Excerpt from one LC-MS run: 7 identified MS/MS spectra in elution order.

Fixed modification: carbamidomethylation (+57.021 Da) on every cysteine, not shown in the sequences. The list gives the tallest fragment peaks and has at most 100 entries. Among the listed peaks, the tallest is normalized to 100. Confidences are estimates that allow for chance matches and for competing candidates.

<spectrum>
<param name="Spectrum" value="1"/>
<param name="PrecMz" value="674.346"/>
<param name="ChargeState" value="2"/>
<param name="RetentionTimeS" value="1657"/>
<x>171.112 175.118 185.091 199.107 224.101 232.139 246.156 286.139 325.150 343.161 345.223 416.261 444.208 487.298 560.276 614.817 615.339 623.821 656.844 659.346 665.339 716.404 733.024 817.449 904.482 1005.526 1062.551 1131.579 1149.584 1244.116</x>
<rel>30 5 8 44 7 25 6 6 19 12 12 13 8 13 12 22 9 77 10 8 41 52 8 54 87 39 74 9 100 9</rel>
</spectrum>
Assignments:
m/z 171.112: a2
m/z 175.118: y1
m/z 185.091: internal PS
m/z 199.107: b2
m/z 232.139: y2
m/z 286.139: b3
m/z 325.150: b4-18
m/z 343.161: b4
m/z 345.223: y3
m/z 416.261: y4
m/z 444.208: b5
m/z 487.298: y5
m/z 614.817: y13-18(2+)
m/z 623.821: y13(2+)
m/z 665.339: precursor-18(2+)
m/z 716.404: y7
m/z 817.449: y8
m/z 904.482: y9
m/z 1005.526: y10
m/z 1062.551: y11
m/z 1131.579: y12-18
m/z 1149.584: y12
Best match: TPSGTSTTQAALGR
Probability correct: 0.99
Modifications: none
Order not shown by the fragments: T8-Q9

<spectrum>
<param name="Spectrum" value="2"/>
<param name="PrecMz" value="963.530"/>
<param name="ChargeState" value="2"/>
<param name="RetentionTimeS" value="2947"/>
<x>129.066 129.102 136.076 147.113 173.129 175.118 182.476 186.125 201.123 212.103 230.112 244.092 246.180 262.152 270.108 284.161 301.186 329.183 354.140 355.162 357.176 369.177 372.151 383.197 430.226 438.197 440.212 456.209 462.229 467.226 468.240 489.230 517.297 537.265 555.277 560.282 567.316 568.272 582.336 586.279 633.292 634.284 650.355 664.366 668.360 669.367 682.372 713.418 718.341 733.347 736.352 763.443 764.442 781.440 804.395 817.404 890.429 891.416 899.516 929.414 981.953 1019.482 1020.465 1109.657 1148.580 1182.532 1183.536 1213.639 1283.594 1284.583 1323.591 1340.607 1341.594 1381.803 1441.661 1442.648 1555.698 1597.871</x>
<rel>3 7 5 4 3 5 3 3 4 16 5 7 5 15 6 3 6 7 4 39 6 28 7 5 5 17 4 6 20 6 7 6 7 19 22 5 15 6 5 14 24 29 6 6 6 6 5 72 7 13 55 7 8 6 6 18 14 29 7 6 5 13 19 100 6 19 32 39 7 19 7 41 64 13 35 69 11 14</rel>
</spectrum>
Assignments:
m/z 129.102: y1-18
m/z 147.113: y1
m/z 212.103: b3-18
m/z 230.112: b3
m/z 246.180: y2
m/z 284.161: internal SVP
m/z 301.186: a4
m/z 329.183: b4
m/z 369.177: internal PVGD
m/z 430.226: b5
m/z 517.297: y5
m/z 567.316: internal PVGDVV
m/z 713.418: y7
m/z 817.404: b9
m/z 899.516: y9
m/z 1109.657: y11
m/z 1213.639: b13
m/z 1381.803: y14
m/z 1597.871: y16
Best match: GTAVTDSGKPISVPVGDVVK
Probability correct: 0.99
Modifications: none
Order not shown by the fragments: G1-A3, S7-K9, P10-I11, S12-V13, P14-V15, G16-V18

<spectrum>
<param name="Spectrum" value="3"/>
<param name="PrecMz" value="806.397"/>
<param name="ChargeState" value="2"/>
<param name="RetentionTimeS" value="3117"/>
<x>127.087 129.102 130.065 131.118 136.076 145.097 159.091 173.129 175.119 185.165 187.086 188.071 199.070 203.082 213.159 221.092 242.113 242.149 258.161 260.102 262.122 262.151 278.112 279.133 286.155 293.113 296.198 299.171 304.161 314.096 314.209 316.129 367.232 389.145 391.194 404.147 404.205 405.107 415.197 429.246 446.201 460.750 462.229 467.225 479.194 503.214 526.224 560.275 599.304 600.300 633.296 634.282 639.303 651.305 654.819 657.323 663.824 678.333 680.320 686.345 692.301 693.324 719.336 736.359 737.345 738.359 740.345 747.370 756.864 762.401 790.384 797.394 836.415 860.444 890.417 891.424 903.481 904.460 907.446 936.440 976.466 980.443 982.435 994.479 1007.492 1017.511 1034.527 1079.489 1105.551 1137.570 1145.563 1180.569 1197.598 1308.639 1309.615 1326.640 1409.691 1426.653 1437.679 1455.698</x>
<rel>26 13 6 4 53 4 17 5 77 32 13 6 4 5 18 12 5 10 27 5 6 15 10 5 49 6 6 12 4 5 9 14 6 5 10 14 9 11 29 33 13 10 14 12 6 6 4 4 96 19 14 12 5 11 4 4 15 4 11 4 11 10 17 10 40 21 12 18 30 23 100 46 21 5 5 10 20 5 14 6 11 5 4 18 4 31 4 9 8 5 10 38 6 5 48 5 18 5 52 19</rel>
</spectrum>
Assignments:
m/z 136.076: immonium Y
m/z 159.091: immonium W
m/z 175.119: y1
m/z 258.161: a2
m/z 278.112: internal YN
m/z 286.155: b2
m/z 293.113: internal EY
m/z 304.161: y2
m/z 316.129: internal WE
m/z 391.194: internal YNL
m/z 404.205: y6(2+)
m/z 415.197: b3
m/z 460.750: y7(2+)
m/z 467.225: y3
m/z 479.194: internal WEY
m/z 599.304: y9(2+)
m/z 633.296: internal PSRYE
m/z 654.819: b10(2+)
m/z 663.824: y10(2+)
m/z 692.301: b5
m/z 693.324: y5-17
m/z 719.336: b11(2+)
m/z 756.864: y11(2+)
m/z 790.384: y6-17
m/z 797.394: precursor-18(2+)
m/z 1017.511: y8-17
m/z 1034.527: y8
m/z 1145.563: b9
m/z 1180.569: y9-17
m/z 1197.598: y9
m/z 1308.639: b10
m/z 1309.615: y10-17
m/z 1326.640: y10
m/z 1437.679: b11
Best match: VWEYNLPSRYER
Probability correct: 0.99
Modifications: none
Order not shown by the fragments: P7-R9

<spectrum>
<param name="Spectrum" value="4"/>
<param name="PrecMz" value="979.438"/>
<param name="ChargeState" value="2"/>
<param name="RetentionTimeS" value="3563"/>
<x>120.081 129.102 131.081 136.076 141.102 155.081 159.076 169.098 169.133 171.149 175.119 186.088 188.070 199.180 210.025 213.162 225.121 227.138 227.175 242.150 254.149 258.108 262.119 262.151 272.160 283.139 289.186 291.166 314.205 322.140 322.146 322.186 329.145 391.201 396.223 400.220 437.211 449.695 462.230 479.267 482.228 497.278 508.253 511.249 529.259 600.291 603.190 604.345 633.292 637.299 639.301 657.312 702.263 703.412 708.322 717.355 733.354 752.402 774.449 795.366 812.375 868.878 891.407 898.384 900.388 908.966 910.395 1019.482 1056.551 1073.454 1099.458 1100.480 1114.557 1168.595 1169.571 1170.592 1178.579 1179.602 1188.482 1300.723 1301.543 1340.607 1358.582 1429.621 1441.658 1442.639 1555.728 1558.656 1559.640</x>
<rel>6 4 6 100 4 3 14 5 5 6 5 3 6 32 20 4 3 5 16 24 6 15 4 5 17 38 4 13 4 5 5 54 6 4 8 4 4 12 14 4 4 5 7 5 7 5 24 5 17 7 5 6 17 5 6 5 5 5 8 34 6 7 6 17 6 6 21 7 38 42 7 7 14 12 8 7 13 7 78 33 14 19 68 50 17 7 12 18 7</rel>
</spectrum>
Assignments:
m/z 120.081: immonium F
m/z 131.081: a2
m/z 136.076: immonium Y
m/z 159.076: b2
m/z 175.119: y1
m/z 242.150: internal LQ
m/z 254.149: b3-18
m/z 258.108: internal QE
m/z 272.160: b3
m/z 322.186: y2
m/z 329.145: internal QEA
m/z 400.220: b4
m/z 437.211: y3
m/z 508.253: y4
m/z 511.249: b5-18
m/z 529.259: b5
m/z 600.291: b6
m/z 637.299: y5
m/z 639.301: b7-18
m/z 657.312: b7
m/z 708.322: y6
m/z 752.402: b8-18
m/z 795.366: y7
m/z 891.407: y16-18(2+)
m/z 910.395: y8
m/z 1073.454: y9
m/z 1188.482: y10
m/z 1301.543: y11
m/z 1358.582: y12
m/z 1429.621: y13
m/z 1558.656: y14
Best match: SALQEAGIDYDSAEADFR
Probability correct: 0.99
Modifications: none
Order not shown by the fragments: S1-A2

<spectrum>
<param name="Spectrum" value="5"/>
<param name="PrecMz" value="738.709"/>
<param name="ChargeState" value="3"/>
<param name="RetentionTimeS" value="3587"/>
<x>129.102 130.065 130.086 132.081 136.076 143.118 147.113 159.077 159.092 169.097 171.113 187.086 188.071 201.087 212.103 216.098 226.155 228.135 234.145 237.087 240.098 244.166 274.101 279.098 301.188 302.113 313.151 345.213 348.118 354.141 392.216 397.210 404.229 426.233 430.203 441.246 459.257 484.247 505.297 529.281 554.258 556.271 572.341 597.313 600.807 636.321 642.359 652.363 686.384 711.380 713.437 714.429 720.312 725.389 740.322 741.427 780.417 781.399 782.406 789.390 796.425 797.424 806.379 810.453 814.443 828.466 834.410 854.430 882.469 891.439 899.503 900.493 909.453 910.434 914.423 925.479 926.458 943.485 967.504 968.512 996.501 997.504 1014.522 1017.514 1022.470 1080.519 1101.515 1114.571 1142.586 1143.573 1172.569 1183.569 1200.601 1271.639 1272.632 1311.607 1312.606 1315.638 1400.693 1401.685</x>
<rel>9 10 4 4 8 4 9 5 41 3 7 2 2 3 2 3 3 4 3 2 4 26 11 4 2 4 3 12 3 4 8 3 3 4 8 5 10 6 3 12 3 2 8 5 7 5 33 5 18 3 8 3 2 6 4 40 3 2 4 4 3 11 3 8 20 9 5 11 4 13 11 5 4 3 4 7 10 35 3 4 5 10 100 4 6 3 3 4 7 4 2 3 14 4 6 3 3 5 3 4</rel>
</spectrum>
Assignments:
m/z 129.102: y1-18
m/z 130.086: y1-17
m/z 147.113: y1
m/z 159.077: internal SA
m/z 159.092: immonium W
m/z 201.087: internal AE
m/z 216.098: internal NT
m/z 226.155: y2-18
m/z 228.135: internal NL
m/z 244.166: y2
m/z 302.113: internal DW
m/z 313.151: internal NTP
m/z 345.213: y3
m/z 426.233: internal LNTP
m/z 430.203: b4
m/z 441.246: y4-18
m/z 459.257: y4
m/z 572.341: y5
m/z 600.807: b11(2+)
m/z 636.321: b12(2+)
m/z 642.359: b6
m/z 686.384: y6
m/z 741.427: b7
m/z 796.425: y7-18
m/z 810.453: b8-18
m/z 814.443: y7
m/z 828.466: b8
m/z 882.469: b9-17
m/z 899.503: b9
m/z 925.479: y8-18
m/z 926.458: y8-17
m/z 943.485: y8
m/z 997.504: b10-17
m/z 1014.522: b10
m/z 1183.569: b11-17
m/z 1200.601: b11
m/z 1271.639: b12
m/z 1272.632: b12 13C
m/z 1315.638: y11
m/z 1400.693: b13
m/z 1401.685: b13 13C
Best match: ARSDVLVSADWAEQNLNTPK
Probability correct: 0.99
Modifications: none
Order not shown by the fragments: A1-D4, V5-L6

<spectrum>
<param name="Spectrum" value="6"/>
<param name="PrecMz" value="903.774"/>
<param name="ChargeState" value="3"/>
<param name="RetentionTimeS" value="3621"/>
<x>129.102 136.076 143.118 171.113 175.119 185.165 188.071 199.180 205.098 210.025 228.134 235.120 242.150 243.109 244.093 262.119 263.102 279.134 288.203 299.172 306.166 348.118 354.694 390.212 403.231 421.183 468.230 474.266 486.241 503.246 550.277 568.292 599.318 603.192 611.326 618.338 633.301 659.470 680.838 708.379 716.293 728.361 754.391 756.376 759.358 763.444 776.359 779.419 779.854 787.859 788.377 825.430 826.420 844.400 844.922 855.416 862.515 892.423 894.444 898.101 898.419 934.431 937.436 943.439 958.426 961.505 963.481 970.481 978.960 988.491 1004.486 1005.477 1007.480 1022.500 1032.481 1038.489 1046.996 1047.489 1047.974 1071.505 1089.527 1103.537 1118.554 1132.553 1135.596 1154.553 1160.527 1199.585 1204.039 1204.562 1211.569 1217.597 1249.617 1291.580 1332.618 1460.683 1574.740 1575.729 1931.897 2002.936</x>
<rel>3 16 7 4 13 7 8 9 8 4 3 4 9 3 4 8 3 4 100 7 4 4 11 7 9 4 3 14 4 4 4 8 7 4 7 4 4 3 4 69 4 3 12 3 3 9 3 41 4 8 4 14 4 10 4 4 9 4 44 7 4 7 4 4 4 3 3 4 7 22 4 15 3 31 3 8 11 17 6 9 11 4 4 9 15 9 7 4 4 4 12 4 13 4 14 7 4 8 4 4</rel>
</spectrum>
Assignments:
m/z 136.076: immonium Y
m/z 143.118: a2
m/z 171.113: b2
m/z 175.119: y1
m/z 228.134: internal NL
m/z 235.120: internal PH
m/z 242.150: internal LQ
m/z 243.109: internal QN
m/z 244.093: internal QD
m/z 288.203: y2
m/z 306.166: y5(2+)
m/z 354.694: y6(2+)
m/z 390.212: y7(2+)
m/z 403.231: y3
m/z 421.183: internal DAPH
m/z 474.266: y4
m/z 486.241: b5-18
m/z 503.246: y9-17(2+)
m/z 568.292: y10(2+)
m/z 599.318: b6-18
m/z 611.326: y5
m/z 680.838: y12-17(2+)
m/z 708.379: y6
m/z 754.391: b7
m/z 779.419: y7
m/z 787.859: b14(2+)
m/z 825.430: b8
m/z 844.400: b15(2+)
m/z 894.444: y8
m/z 898.101: precursor-17(3+)
m/z 934.431: y16-17(2+)
m/z 970.481: b9-18
m/z 988.491: b9
m/z 1004.486: y9-18
m/z 1005.477: y9-17
m/z 1022.500: y9
m/z 1038.489: y18-17(2+)
m/z 1046.996: y18(2+)
m/z 1047.489: y18(2+) 13C
m/z 1089.527: b10
m/z 1103.537: y19(2+)
m/z 1118.554: y10-17
m/z 1135.596: y10
m/z 1199.585: b11-18
m/z 1211.569: b22(2+)
m/z 1217.597: b11
m/z 1249.617: y11
m/z 1332.618: b12
m/z 1460.683: b13
m/z 1574.740: b14
Best match: GLMTTIHAYTQDQNLQDAPHADLR
Probability correct: 0.99
Modifications: none
Order not shown by the fragments: G1-L2, M3-T5

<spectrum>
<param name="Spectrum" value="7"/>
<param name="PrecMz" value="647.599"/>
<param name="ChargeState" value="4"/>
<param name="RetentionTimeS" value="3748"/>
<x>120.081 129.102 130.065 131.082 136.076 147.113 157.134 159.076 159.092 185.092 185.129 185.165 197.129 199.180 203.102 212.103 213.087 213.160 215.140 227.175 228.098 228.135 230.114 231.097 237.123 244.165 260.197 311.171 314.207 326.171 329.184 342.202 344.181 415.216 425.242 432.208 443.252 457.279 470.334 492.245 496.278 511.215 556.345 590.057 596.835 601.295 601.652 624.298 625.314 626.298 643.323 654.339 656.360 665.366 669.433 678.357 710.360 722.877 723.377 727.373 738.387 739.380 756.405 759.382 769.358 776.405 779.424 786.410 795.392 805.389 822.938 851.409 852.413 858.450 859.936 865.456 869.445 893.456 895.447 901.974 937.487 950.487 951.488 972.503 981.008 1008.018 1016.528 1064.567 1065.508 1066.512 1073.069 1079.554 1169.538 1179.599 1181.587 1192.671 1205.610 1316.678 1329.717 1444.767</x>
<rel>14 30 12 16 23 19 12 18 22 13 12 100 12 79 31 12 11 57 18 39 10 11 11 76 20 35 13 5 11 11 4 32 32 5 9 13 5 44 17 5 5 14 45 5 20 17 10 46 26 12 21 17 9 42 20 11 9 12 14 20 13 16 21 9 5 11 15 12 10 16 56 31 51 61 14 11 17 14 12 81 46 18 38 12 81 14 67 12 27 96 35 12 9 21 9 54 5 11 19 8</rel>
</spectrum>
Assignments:
m/z 129.102: y1-18
m/z 131.082: internal AS-28
m/z 147.113: y1
m/z 157.134: internal LA-28
m/z 159.076: internal AS
m/z 185.129: internal LA
m/z 185.165: a2
m/z 197.129: internal LT-18
m/z 199.180: internal LL-28
m/z 203.102: internal TE-28
m/z 212.103: internal ASA-18
m/z 213.087: internal TE-18
m/z 213.160: b2
m/z 215.140: internal LT
m/z 227.175: internal LL
m/z 228.135: internal LN
m/z 230.114: internal ASA
m/z 231.097: internal TE
m/z 244.165: y2
m/z 314.207: b3
m/z 326.171: internal LTE-18
m/z 344.181: internal LTE
m/z 415.216: internal TELA
m/z 425.242: b4-18
m/z 443.252: b4
m/z 596.835: y10(2+)
m/z 601.652: y16(3+)
m/z 654.339: y18(3+)
m/z 656.360: y11-18(2+)
m/z 665.366: y11(2+)
m/z 722.877: y12(2+)
m/z 723.377: y12(2+) 13C
m/z 738.387: y6-17
m/z 779.424: y13(2+)
m/z 822.938: y14(2+)
m/z 852.413: y7-17
m/z 858.450: y15(2+)
m/z 869.445: y7
m/z 893.456: y16-17(2+)
m/z 901.974: y16(2+)
m/z 937.487: y17(2+)
m/z 972.503: b19-18(2+)
m/z 981.008: y18(2+)
m/z 1008.018: y19-17(2+)
m/z 1016.528: y19(2+)
m/z 1064.567: y20-17(2+)
m/z 1073.069: y20(2+)
m/z 1179.599: y22-17(2+)
m/z 1192.671: y10
m/z 1329.717: y11
m/z 1444.767: y12
Best match: VLTELASASASLDHPLLNERPEPK
Probability correct: 0.99
Modifications: none
Order not shown by the fragments: V1-L2, P15-L17, N18-E22

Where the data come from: The sample was digested using trypsin. The instrument in this experiment was Q Exactive; ions were fragmented by HCD.